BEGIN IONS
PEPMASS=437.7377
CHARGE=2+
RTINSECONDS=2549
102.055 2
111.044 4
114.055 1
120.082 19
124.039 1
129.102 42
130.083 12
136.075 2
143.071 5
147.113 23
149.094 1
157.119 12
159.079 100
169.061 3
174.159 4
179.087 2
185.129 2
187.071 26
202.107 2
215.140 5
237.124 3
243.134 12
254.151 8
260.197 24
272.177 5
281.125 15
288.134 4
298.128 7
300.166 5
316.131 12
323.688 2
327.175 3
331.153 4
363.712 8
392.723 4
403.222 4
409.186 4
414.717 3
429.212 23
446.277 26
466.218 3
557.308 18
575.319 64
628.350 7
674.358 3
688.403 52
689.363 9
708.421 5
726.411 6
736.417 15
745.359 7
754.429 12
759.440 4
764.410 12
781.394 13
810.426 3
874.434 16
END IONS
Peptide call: DAIEWLK - confident, 99%
Mods: none | Molecular formula: C41H63N9O12 | Theoretical neutral mass: 873.4596 Da | Precursor error: +1.4 ppm | Matched intensity: 64% | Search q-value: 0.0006 | Neutral mass: 873.461 Da | Order taken from the database: none
Peak identities: 147.113 y1, 260.197 y2, 446.277 y3, 575.319 y4, 688.403 y5, 759.440 y6, 187.071 b2, 129.102 y1-H2O, 557.308 y4-H2O, 169.061 b2-H2O, 159.079 a2, 185.129 int. AI, 215.140 int. IE-CO, 243.134 int. IE, 288.134 int. EW-CO, 316.131 int. EW, 429.212 int. IEW, 102.055 Imm-E

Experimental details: Proteins were subjected to digestion with trypsin.